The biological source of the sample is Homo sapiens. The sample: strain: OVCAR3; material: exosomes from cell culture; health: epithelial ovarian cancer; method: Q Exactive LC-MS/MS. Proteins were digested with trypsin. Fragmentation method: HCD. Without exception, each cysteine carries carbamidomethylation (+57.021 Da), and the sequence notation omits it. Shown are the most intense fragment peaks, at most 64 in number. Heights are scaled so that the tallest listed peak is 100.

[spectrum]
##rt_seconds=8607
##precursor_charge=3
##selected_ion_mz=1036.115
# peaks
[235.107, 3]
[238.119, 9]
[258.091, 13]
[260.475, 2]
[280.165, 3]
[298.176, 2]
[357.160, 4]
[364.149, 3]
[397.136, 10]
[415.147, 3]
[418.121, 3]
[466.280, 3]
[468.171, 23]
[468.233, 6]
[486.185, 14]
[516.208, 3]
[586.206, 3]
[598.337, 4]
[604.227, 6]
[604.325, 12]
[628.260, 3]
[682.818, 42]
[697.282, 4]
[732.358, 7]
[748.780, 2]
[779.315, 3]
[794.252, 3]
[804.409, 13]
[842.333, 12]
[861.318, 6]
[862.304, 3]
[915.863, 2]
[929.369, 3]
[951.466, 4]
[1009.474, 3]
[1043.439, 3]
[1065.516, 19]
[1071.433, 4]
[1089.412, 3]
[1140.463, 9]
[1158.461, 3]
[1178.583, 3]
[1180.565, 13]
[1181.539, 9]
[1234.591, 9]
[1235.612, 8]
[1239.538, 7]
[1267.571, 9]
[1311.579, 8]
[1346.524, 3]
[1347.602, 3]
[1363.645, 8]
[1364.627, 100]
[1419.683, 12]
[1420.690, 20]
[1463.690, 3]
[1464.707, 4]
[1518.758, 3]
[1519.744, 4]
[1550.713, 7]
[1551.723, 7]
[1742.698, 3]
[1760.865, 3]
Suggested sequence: DDPSAPCVSCPCPLSVPSN[Deamidated]NFAEGCVLR (firm, 98%)
Formula: C128H200N36O46S4 | Backbone bonds with an ion: 15 of 27 | Source protein: Laminin subunit alpha-5 (LAMA5, O15230) | Location: 1904-1931 | Taxon: Homo sapiens | Observed mass: 3105.323 Da | Stretches of unproven order: D1-S4, P6-V8, P11-C12, P13-L14, A22-E23, G24-R28
Ion assignments: 1364.627 y12, 682.818 y12++, 468.171 b5-H2O, 1065.516 y9, 486.185 b5, 258.091 int PC, 804.409 y7, 1180.565 y10, 842.333 b8, 604.325 y5, 397.136 b4-H2O, 1267.571 y11, 1551.723 y14 isotope, 732.358 y13++, 1550.713 y14, 604.227 int PCVSC, 357.160 int PCV, 951.466 y8, 1760.865 y16, 280.165 int PLS-H2O, 1347.602 y12-NH3, 1463.690 y13, 929.369 b9, 1089.412 b10, 1742.698 b16, 418.121 int CPC, 1009.474 y18++, 415.147 b4, 298.176 int PLS